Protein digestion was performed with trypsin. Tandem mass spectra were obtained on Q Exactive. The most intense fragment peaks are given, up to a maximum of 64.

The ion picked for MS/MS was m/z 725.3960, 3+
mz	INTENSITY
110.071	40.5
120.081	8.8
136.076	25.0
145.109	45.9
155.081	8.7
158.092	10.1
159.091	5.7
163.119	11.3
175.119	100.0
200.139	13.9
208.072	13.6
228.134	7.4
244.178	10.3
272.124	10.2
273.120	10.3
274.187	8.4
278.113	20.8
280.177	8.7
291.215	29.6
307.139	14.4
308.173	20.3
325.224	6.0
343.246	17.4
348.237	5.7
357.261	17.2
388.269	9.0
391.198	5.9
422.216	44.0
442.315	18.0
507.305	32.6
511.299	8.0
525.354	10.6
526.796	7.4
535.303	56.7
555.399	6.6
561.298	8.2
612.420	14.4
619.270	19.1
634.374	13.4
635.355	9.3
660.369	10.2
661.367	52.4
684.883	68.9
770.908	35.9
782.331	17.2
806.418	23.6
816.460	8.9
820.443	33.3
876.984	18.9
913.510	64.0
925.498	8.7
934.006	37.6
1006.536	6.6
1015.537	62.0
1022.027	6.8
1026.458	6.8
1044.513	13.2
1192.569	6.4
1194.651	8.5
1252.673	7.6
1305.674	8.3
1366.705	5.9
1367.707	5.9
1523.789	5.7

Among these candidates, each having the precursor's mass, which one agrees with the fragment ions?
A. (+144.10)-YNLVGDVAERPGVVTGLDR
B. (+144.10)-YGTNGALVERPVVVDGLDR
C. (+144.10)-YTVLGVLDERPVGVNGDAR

(+144.10)-YNLVGDVAERPGVVTGLDR, candidate A. Counting the matched b and y ions gives 16 for A, 3 for B and 3 for C.

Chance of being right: 0.99
Annotated peaks: 175.119 [y1] | 561.298 [y5] | 660.369 [y6] | 816.460 [y8] | 913.510 [y9] | 635.355 [y12++] | 684.883 [y13++] | 770.908 [y15++] | 820.443 [y16++] | 876.984 [y17++] | 934.006 [y18++] | 308.173 [b1] | 422.216 [b2] | 535.303 [b3] | 634.374 [b4] | 806.418 [b6] | 158.092 [y1-NH3] | 273.120 [y2-NH3] | 526.796 [y10-NH3++] | 1252.673 [y12-NH3] | 1523.789 [y15-NH3] | 925.498 [y18-NH3++] | 280.177 [a1] | 507.305 [a3] | 155.081 [internal-PG] | 200.139 [internal-NL-CO] | 228.134 [internal-NL] | 272.124 [internal-VGD] | 136.076 [immonium Y] | 145.109 [intact tag]